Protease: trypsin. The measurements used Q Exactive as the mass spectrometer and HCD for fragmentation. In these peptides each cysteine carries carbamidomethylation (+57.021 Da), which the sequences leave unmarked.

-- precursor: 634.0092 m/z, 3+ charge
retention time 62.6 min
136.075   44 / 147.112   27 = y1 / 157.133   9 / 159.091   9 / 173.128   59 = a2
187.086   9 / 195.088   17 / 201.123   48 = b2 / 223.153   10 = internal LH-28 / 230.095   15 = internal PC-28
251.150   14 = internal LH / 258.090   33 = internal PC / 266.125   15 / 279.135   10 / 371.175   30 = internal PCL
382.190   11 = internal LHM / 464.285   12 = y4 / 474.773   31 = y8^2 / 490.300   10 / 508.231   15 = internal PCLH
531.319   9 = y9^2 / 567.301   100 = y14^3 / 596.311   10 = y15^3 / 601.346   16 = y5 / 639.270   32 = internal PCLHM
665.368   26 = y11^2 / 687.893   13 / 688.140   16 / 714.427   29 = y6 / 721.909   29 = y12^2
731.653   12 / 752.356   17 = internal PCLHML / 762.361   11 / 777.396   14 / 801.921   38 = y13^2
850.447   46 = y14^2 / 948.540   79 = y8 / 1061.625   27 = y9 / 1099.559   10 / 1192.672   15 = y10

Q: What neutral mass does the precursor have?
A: A neutral mass of 1899.006 Da follows from (m/z − 1.00728) × 3.

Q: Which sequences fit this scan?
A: LSPCLHMLPHLHFGLK
Est. probability: 0.99
Alternatives: n/a